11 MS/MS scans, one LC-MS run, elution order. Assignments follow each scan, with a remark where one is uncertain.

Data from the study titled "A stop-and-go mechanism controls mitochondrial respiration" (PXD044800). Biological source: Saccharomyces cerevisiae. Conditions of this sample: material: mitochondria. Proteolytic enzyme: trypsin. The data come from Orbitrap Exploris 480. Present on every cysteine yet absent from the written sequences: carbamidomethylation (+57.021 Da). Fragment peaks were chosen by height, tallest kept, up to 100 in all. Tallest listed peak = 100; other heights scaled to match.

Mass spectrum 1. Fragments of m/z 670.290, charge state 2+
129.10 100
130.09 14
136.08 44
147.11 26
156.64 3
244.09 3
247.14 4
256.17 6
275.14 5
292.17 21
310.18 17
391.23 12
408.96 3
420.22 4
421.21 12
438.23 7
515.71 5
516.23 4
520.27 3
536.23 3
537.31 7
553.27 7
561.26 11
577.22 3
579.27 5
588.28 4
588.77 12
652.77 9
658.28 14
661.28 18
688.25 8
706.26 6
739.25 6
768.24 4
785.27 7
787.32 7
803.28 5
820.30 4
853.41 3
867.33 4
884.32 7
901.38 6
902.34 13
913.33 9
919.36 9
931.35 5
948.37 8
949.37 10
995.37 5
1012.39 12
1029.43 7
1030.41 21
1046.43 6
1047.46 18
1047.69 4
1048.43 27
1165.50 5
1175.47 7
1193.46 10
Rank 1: YKVENEDQYK with an aluminium ion in place of three protons (+23.958 Da) (unlocalised)
Probability: 0.90
Interpreted peaks: 129.10 -> y1-H2O; 130.09 -> y1-NH3; 136.08 -> Y immonium; 147.11 -> y1; 244.09 -> int EN; 275.14 -> b2-NH3; 292.17 -> b2; 310.18 -> y2; 391.23 -> b3; 421.21 -> y3-NH3; 438.23 -> y3; 515.71 -> b8++; 520.27 -> b4; 536.23 -> y4-NH3; 553.27 -> y4; 588.77 -> y9++; 661.28 -> prec-H2O++; 688.25 -> y5-H2O; 706.26 -> y5; 787.32 -> b6; 803.28 -> y6-NH3; 820.30 -> y6; 884.32 -> b7-H2O; 902.34 -> b7; 931.35 -> y7-H2O; 1012.39 -> b8-H2O; 1030.41 -> b8; 1048.43 -> y8; 1175.47 -> b9-H2O; 1193.46 -> b9

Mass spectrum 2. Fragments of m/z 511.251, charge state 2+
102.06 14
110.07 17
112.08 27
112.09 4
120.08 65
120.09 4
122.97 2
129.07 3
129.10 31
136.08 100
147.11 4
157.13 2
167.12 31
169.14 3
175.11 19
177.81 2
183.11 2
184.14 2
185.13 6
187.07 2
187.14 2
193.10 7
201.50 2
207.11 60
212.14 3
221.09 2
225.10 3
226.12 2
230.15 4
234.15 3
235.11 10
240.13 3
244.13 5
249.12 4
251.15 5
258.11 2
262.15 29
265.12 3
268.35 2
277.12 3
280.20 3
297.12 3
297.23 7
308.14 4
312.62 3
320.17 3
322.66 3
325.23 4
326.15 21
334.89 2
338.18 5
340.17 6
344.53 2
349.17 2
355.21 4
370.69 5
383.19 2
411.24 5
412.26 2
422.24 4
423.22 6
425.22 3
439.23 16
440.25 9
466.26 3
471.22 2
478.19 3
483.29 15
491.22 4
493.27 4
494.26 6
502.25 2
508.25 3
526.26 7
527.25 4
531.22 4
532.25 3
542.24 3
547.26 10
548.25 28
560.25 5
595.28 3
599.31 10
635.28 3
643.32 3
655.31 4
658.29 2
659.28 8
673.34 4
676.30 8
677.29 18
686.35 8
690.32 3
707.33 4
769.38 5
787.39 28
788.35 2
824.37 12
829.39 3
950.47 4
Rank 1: AYTSHLS(+27.99)SK
Probability: 0.45
Close rivals: AYTSHLSSK(+27.99) [0.20]; AYTSHLSS(+27.99)K [0.10]; something unlisted [0.25]
Interpreted peaks for the first candidate: 110.07 -> H immonium; 129.10 -> y1-H2O; 136.08 -> Y immonium; 147.11 -> y1; 207.11 -> a2; 234.15 -> y2; 235.11 -> b2; 308.14 -> int TSH-H2O; 326.15 -> int TSH; 338.18 -> int SHL; 349.17 -> y3; 439.23 -> int TSHL; 502.25 -> prec-H2O++; 532.25 -> a5; 542.24 -> b5-H2O; 560.25 -> b5; 599.31 -> y5; 655.31 -> b6-H2O; 673.34 -> b6; 686.35 -> y6; 769.38 -> y7-H2O; 787.39 -> y7; 788.35 -> b7; 950.47 -> y8

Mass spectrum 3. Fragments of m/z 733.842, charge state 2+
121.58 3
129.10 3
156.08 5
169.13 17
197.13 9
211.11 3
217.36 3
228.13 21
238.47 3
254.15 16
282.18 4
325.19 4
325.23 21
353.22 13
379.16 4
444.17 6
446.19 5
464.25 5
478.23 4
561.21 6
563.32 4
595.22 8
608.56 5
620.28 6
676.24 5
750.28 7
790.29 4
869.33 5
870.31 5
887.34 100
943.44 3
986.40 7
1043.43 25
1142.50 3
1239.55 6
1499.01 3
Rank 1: LNPVGVPNDDH(+15.99)HH
Probability: 0.35
Close rivals: LNPVGVPNDDHH(+15.99)H [0.35]; something unlisted [0.30]
Interpreted peaks for the first candidate: 156.08 -> y1; 169.13 -> int PV-CO; 197.13 -> int PV; 211.11 -> b2-NH3; 228.13 -> b2; 254.15 -> int PVG; 325.19 -> b3; 353.22 -> int PVGV; 444.17 -> y7++; 446.19 -> y3; 464.25 -> b5-NH3; 561.21 -> y4; 563.32 -> b6-NH3; 620.28 -> y11++; 676.24 -> y5; 790.29 -> y6; 869.33 -> y7-H2O; 870.31 -> y7-NH3; 887.34 -> y7; 986.40 -> y8; 1043.43 -> y9; 1142.50 -> y10; 1239.55 -> y11

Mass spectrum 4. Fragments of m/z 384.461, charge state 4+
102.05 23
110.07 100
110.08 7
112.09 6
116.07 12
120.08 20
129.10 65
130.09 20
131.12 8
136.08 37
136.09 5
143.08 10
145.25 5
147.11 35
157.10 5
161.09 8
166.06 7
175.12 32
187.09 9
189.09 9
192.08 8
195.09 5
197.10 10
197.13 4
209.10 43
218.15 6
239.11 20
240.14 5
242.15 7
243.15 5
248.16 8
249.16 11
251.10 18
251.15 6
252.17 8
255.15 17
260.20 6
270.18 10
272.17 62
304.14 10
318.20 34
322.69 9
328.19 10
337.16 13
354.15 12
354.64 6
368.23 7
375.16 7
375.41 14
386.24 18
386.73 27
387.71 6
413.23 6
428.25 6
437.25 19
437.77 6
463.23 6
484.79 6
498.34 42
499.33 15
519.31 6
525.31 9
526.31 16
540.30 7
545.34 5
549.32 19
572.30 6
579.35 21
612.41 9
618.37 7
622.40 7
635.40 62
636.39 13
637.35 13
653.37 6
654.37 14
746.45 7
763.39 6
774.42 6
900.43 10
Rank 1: AHQTELT(-18.01)HHLLPR
Probability: 0.80
Close rivals: AHQTE(-18.01)LTHHLLPR [0.10]
Interpreted peaks for the first candidate: 102.05 -> E immonium; 110.07 -> H immonium; 112.09 -> R-NH3 immonium; 175.12 -> y1; 197.13 -> int LT(-18.01); 209.10 -> b2; 251.15 -> int HL; 255.15 -> y2-NH3; 272.17 -> y2; 318.20 -> y5++; 337.16 -> b3; 368.23 -> y3-NH3; 386.73 -> y6++; 428.25 -> y7++; 463.23 -> int ELT(-18.01)H; 484.79 -> y8++; 498.34 -> y4; 549.32 -> y9++; 618.37 -> y5-NH3; 635.40 -> y5; 900.43 -> b8

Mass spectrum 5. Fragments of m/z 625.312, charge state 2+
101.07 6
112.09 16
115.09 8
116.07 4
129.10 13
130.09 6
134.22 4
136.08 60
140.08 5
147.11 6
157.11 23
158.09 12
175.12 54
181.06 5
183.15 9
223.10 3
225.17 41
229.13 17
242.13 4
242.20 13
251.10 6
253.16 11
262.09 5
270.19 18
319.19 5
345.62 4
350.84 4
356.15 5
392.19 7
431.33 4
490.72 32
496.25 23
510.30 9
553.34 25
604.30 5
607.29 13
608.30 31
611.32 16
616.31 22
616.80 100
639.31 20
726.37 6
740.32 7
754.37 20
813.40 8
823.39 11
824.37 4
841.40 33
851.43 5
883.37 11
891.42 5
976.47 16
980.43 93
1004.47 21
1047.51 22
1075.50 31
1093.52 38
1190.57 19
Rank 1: RLPEDE(+14.02)SYAR
Probability: 0.85
Close rivals: RLPE(+14.02)DESYAR [0.05]
Interpreted peaks for the first candidate: 112.09 -> R-NH3 immonium; 136.08 -> Y immonium; 157.11 -> y1-H2O; 158.09 -> y1-NH3; 175.12 -> y1; 229.13 -> y2-NH3; 242.20 -> a2; 251.10 -> int SY; 253.16 -> b2-NH3; 270.19 -> b2; 392.19 -> y3-NH3; 490.72 -> y8++; 496.25 -> y4; 611.32 -> b5; 616.31 -> prec-H2O++; 616.80 -> prec-NH3++; 639.31 -> y5; 754.37 -> b6; 823.39 -> b7-H2O; 841.40 -> b7; 883.37 -> y7; 980.43 -> y8; 1004.47 -> b8; 1047.51 -> a9; 1075.50 -> b9; 1093.52 -> y9

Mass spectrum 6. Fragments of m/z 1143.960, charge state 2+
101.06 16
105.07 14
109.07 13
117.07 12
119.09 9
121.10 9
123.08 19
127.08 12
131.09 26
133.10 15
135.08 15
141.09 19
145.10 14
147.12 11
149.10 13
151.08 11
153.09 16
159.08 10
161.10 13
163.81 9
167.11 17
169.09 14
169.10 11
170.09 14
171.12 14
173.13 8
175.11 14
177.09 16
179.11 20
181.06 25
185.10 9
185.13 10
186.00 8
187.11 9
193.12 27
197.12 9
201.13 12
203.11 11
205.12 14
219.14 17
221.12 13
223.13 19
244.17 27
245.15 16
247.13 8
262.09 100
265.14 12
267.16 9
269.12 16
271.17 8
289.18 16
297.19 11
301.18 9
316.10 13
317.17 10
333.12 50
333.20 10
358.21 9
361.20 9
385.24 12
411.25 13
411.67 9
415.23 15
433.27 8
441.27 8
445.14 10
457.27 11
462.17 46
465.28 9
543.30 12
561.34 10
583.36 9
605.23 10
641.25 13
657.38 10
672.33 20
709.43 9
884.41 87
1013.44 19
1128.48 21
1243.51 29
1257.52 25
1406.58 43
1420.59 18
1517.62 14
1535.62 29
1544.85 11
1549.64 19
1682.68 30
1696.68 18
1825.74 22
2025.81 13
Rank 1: NM(+15.99)AEE(+14.02)FEYDDEPDEQGNPK
Probability: 0.90
Interpreted peaks: 244.17 -> y2; 262.09 -> b2; 269.12 -> b3-CH4SO; 316.10 -> b3-NH3; 333.12 -> b3; 358.21 -> y3; 415.23 -> y4; 445.14 -> b4-NH3; 462.17 -> b4; 543.30 -> y5; 605.23 -> b5; 641.25 -> int PDEQGN; 672.33 -> y6; 884.41 -> y8; 1013.44 -> y9; 1128.48 -> y10; 1243.51 -> y11; 1406.58 -> y12; 1517.62 -> y13-H2O; 1535.62 -> y13; 1682.68 -> y14; 1825.74 -> y15; 2025.81 -> y17

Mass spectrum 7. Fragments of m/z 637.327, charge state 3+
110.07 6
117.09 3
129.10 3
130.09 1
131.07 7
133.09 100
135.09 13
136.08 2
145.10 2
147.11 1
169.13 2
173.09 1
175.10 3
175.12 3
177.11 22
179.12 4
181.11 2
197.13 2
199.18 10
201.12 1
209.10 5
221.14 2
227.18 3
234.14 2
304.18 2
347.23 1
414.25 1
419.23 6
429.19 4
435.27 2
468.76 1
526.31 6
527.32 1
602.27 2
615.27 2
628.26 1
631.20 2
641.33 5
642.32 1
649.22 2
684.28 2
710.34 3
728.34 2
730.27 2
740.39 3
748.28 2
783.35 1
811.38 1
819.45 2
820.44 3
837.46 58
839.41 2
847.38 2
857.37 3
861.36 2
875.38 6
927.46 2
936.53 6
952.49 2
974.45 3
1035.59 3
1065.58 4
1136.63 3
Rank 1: LLD(-18.01)TDTSM(+15.99)VVPVDTHIR
Probability: 0.25
Close rivals: LLDTD(-18.01)TSM(+15.99)VVPVDTHIR [0.25]; LLDT(-18.01)DTSM(+15.99)VVPVDTHIR [0.15]; LLDTDT(-18.01)SM(+15.99)VVPVDTHIR [0.15]; something unlisted [0.20]
Interpreted peaks for the first candidate: 110.07 -> H immonium; 175.12 -> y1; 199.18 -> a2; 227.18 -> b2; 419.23 -> y7++; 468.76 -> y8++; 526.31 -> y4; 641.33 -> y5; 710.34 -> b7-H2O; 728.34 -> b7; 811.38 -> b8-CH4SO; 819.45 -> y7-H2O; 820.44 -> y7-NH3; 837.46 -> y7; 847.38 -> a8; 857.37 -> b8-H2O; 875.38 -> b8; 936.53 -> y8; 974.45 -> b9; 1035.59 -> y9

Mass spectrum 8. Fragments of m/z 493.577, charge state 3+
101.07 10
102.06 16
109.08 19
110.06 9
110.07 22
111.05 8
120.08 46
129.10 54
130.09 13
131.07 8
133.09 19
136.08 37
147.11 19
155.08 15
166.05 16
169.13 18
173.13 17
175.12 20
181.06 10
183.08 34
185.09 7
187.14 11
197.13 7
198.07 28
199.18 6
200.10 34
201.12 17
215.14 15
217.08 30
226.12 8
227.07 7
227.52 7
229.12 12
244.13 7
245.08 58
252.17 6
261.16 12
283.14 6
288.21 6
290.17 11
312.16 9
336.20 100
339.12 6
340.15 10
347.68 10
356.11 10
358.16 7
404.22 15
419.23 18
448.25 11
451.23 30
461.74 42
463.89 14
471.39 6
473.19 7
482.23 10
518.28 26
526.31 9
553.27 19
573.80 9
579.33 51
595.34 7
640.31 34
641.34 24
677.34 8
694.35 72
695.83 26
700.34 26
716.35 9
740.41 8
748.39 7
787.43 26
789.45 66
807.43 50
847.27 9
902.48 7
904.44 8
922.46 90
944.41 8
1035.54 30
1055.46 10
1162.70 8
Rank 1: AQDELDIDKD(+14.02)FR
Probability: 0.60
Close rivals: AQDELDIDKDFR(+14.02) [0.15]; something unlisted [0.25]
Interpreted peaks for the first candidate: 101.07 -> Q immonium; 102.06 -> E immonium; 120.08 -> F immonium; 175.12 -> y1; 183.08 -> b2-NH3; 200.10 -> b2; 226.12 -> y3++; 290.17 -> y4++; 340.15 -> int DEL-H2O; 347.68 -> y5++; 358.16 -> int DEL; 404.22 -> y6++; 451.23 -> y3; 461.74 -> y7++; 473.19 -> int DELD; 518.28 -> y8++; 573.80 -> y9-H2O++; 579.33 -> y4; 640.31 -> y10++; 694.35 -> y5; 695.83 -> y11-NH3++; 807.43 -> y6; 922.46 -> y7; 1035.54 -> y8

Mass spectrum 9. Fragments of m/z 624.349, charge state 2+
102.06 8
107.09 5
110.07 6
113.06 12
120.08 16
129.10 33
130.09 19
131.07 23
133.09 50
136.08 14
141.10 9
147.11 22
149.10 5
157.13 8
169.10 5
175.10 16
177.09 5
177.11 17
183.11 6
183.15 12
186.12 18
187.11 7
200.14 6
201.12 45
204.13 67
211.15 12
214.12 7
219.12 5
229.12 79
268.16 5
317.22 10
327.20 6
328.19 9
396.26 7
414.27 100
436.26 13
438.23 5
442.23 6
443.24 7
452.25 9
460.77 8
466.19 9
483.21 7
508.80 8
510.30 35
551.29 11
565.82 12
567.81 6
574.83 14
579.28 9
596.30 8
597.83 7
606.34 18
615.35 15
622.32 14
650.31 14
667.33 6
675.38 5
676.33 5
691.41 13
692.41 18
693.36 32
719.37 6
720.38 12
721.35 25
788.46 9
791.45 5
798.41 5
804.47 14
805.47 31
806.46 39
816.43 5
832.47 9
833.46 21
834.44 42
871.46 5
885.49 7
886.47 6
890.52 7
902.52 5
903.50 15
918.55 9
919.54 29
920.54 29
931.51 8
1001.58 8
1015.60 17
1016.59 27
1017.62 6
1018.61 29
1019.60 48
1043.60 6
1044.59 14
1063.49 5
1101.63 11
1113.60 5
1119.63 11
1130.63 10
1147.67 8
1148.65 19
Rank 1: unknown

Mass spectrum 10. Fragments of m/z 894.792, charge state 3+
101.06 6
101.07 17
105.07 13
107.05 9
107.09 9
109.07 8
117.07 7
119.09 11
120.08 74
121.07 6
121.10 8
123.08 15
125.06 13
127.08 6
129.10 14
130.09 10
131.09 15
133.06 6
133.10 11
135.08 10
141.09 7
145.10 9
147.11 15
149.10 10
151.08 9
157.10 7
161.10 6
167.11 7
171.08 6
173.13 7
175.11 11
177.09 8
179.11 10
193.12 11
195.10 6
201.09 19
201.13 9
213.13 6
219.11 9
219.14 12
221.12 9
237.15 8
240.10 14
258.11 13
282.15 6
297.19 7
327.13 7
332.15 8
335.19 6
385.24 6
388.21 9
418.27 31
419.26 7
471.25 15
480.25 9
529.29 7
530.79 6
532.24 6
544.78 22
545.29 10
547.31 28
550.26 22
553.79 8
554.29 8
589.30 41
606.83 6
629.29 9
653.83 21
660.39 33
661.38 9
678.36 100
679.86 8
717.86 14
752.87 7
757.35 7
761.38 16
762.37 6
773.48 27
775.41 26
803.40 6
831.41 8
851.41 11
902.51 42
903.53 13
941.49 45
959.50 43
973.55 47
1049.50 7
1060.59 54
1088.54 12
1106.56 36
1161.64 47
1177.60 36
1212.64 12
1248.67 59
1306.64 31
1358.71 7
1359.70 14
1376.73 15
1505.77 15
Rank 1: KPIH(+15.99)ADPPSFAEQSTSAEILETGIK
Probability: 0.45
Close rivals: KP(+15.99)IHADPPSFAEQSTSAEILETGIK [0.20]; something unlisted [0.35]
Interpreted peaks for the first candidate: 101.07 -> Q immonium; 120.08 -> F immonium; 129.10 -> y1-H2O; 130.09 -> y1-NH3; 147.11 -> y1; 201.09 -> int AE; 201.13 -> y4-NH3++; 219.11 -> int FA; 240.10 -> int EQ-H2O; 258.11 -> int EQ; 282.15 -> int PPS; 388.21 -> b7++; 418.27 -> y4; 471.25 -> b9-H2O++; 480.25 -> b9++; 529.29 -> y5-H2O; 532.24 -> int PSFAE; 544.78 -> b10-H2O++; 547.31 -> y5; 550.26 -> int PIH(+15.99)AD; 553.79 -> b10++; 554.29 -> b10++ isotope; 589.30 -> b11++; 629.29 -> int PPSFAE; 653.83 -> b12++; 660.39 -> y6; 678.36 -> b6; 679.86 -> y13-H2O++; 717.86 -> b13++; 752.87 -> b14-NH3++; 761.38 -> b14++; 773.48 -> y7; 775.41 -> b7; 803.40 -> b15-NH3++; 902.51 -> y8; 941.49 -> b9-H2O; 959.50 -> b9; 973.55 -> y9; 1060.59 -> y10; 1088.54 -> b10-H2O; 1106.56 -> b10; 1161.64 -> y11; 1177.60 -> b11; 1248.67 -> y12; 1306.64 -> b12; 1358.71 -> y13-H2O; 1359.70 -> y13-NH3; 1376.73 -> y13; 1505.77 -> y14

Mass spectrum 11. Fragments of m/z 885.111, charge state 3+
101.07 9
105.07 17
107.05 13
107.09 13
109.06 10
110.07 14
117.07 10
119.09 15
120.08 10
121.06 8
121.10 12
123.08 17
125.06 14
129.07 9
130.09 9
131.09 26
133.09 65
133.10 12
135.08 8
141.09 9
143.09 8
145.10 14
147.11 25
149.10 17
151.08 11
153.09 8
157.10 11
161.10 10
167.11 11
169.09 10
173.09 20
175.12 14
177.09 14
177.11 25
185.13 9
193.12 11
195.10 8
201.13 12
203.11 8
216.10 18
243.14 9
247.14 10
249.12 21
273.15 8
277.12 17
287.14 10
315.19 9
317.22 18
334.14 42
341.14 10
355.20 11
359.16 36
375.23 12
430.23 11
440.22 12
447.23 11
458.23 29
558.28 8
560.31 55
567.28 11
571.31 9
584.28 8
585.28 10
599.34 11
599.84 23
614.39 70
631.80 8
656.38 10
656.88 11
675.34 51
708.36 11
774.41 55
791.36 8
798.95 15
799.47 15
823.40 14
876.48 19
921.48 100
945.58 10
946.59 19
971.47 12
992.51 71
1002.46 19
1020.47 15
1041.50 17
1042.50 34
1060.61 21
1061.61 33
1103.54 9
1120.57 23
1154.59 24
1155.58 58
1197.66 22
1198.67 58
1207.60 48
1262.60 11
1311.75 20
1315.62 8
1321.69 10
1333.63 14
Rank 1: M(+31.99)LGLSQEQTIEALSQAFVDGQSLR
Probability: 0.85
Close rivals: something unlisted [0.15]
Interpreted peaks: 101.07 -> Q immonium; 120.08 -> F immonium; 175.12 -> y1; 249.12 -> a2; 277.12 -> b2; 287.14 -> int SQA; 334.14 -> b3; 341.14 -> int EQT-H2O; 359.16 -> int EQT; 375.23 -> y3; 447.23 -> b4; 458.23 -> int LSQE; 560.31 -> y5; 675.34 -> y6; 774.41 -> y7; 791.36 -> b7; 921.48 -> y8; 992.51 -> y9; 1002.46 -> b9-H2O; 1020.47 -> b9; 1103.54 -> y10-NH3; 1120.57 -> y10; 1207.60 -> y11; 1262.60 -> b11; 1315.62 -> b12-H2O; 1333.63 -> b12